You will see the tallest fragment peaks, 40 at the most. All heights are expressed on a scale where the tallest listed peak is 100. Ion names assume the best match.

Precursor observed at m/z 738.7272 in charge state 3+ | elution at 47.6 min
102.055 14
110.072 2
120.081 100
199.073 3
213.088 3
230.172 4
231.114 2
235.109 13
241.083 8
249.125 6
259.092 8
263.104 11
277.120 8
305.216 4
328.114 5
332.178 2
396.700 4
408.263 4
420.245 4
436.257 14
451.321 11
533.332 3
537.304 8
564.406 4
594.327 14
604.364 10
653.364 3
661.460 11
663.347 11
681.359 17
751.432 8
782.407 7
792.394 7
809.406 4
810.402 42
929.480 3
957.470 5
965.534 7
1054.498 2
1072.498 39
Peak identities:
m/z 120.081: imm. F
m/z 305.216: whole tag
m/z 328.114: internal DPD
m/z 420.245: b(1)
m/z 451.321: y(1)
m/z 533.332: b(2)
m/z 564.406: y(2)
m/z 604.364: b(3)
m/z 661.460: y(3)
m/z 751.432: b(4)
m/z 965.534: b(6)
Proposed peptides:
1) [TMTpro]-DLAFVDPDDC[Carbamidomethyl]TPLK[TMTpro] (prob. 99%)
Modified residues: a TMTpro tag on the N-terminus, carbamidomethylation on C10 and a TMTpro tag on K14 | Chemical formula: C86[13C]14H158N18[15N]4O31S | Monoisotopic mass: 2213.1535 Da | Order taken from the database: V5-D6, P7-T11

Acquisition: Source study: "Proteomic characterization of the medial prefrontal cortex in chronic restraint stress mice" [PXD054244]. This sample is of Mus musculus origin. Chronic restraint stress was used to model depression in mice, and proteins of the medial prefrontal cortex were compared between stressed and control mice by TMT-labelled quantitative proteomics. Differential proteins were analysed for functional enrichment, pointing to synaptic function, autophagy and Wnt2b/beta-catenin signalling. Recorded for this sample: material: medial prefrontal cortex. Enzymatic digestion was performed using trypsin. Instrument of acquisition: Orbitrap Fusion Lumos.